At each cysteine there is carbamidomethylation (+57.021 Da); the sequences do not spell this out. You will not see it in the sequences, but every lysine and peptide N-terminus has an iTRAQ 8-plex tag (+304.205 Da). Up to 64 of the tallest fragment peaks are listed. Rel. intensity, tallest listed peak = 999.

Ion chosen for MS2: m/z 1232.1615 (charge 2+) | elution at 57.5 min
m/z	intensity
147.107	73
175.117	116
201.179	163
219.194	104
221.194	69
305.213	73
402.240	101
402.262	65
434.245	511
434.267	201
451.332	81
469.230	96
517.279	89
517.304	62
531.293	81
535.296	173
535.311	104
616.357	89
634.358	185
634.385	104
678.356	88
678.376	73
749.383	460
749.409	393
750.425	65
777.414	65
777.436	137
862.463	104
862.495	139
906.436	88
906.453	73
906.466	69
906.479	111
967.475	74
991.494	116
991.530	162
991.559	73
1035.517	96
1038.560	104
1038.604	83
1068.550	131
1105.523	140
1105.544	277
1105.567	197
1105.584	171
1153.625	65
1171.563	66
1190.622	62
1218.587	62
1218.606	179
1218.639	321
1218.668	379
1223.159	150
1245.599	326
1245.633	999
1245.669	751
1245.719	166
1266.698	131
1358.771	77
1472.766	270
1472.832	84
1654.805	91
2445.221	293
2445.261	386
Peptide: ETVDLENIPIEEVFENLR (confident)
Molecular formula: C102[13C]7H175N26[15N]O37; Monoisotopic mass: 2462.2847 Da; Precursor error: +9.6 ppm; Intensity explained: 34%; Backbone bonds with an ion: 13 of 17; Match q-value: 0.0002; Measured neutral mass: 2462.308 Da; Order not fixed by the main ion series: E1-T2, V3-D4, P9-I10, N16-L17
Peak assignments: 1245.63 is y10; 749.41 is b4; 1218.64 is b8; 1472.77 is y12; 1105.57 is b7; 535.30 is b2; 991.53 is b6; 1223.16 is precursor-H2O(2+); 862.50 is b5; 777.44 is y6; 175.12 is y1; 402.24 is y3; 469.23 is internal-PIEE; 1035.52 is y8; 616.36 is b3-H2O; 678.36 is y5; 531.29 is y4; 305.21 is cleaved tag; 906.47 is y7

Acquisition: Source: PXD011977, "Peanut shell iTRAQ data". Source organism: Arachis hypogaea. The protein sample was treated with trypsin for digestion. The mass spectrometer used for acquisition was TripleTOF 5600.